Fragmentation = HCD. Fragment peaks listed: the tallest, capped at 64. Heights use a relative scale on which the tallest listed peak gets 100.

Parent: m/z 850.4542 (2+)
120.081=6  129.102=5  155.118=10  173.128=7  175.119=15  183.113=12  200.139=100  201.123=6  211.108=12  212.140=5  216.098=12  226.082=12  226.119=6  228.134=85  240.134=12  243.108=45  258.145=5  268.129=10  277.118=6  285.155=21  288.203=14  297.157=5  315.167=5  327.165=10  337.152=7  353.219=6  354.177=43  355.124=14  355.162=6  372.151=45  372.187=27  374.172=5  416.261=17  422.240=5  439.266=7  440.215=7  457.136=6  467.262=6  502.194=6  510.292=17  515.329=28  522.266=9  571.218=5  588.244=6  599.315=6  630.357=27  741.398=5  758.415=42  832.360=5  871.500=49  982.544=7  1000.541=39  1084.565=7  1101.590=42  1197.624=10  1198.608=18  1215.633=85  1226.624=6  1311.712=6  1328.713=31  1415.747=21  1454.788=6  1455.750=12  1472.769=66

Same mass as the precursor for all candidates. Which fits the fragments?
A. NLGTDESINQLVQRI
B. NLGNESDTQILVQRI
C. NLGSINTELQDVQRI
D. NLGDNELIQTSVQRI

Choose C, NLGSINTELQDVQRI. The number of matched b and y ions is 7 for A, 7 for B, 16 for C and 7 for D.

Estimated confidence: confident
Peak assignments:
288.20 y2
416.26 y3
515.33 y4
630.36 y5
758.42 y6
871.50 y7
1000.54 y8
1101.59 y9
1215.63 y10
1328.71 y11
1415.75 y12
1472.77 y13
228.13 b2
285.16 b3
372.19 b4
599.32 b6
1084.57 y9-NH3
1197.62 y10-H2O
1198.61 y10-NH3
1455.75 y13-NH3
211.11 b2-NH3
268.13 b3-NH3
354.18 b4-H2O
355.16 b4-NH3
467.26 b5-H2O
200.14 a2
173.13 internal SI-CO
183.11 internal SI-H2O
201.12 internal SI
216.10 internal NT
240.13 internal LGS-H2O
258.15 internal LGS
297.16 internal SIN-H2O
315.17 internal SIN